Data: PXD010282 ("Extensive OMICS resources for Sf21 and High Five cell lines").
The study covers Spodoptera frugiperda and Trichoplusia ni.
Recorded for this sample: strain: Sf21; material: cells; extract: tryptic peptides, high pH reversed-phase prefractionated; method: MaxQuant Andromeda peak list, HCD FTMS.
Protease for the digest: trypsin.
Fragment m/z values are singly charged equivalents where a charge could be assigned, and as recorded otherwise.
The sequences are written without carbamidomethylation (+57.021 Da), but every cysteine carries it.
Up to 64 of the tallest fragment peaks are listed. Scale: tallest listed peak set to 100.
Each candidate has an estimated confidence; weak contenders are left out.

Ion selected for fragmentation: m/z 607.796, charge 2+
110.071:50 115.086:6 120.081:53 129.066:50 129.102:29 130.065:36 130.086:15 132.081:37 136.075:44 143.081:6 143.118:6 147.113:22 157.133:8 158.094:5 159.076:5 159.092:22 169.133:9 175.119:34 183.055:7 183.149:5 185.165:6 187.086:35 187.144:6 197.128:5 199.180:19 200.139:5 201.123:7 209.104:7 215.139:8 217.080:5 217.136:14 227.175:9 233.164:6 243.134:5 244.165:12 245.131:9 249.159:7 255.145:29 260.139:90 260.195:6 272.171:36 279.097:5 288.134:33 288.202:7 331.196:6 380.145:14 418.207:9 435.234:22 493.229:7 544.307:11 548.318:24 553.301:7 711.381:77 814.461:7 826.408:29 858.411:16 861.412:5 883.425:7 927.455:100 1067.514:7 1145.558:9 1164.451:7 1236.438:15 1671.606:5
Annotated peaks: y1 +R at 175.119, y2 +P at 272.171, y3 +Y at 435.234, y4 +L at 548.318, y5 +Y at 711.381, y6 +D at 826.408, y7 +T at 927.455, b2 +TW at 288.134, y1-NH3 at 158.094, y2-NH3 at 255.145, y3-NH3 at 418.207, a2 at 260.139, internal-TD at 217.080, internal-DY at 279.097, internal-TDY at 380.145, internal-TDYL at 493.229, imm(Y) at 136.075, imm(W) at 159.092
Possible peptides:
  TWTDYLYPR (99%)
PTMs: none
Elemental formula: C58H79N13O16
Calculated monoisotopic mass: 1213.5768 Da
Backbone bonds with an ion: 7 of 8
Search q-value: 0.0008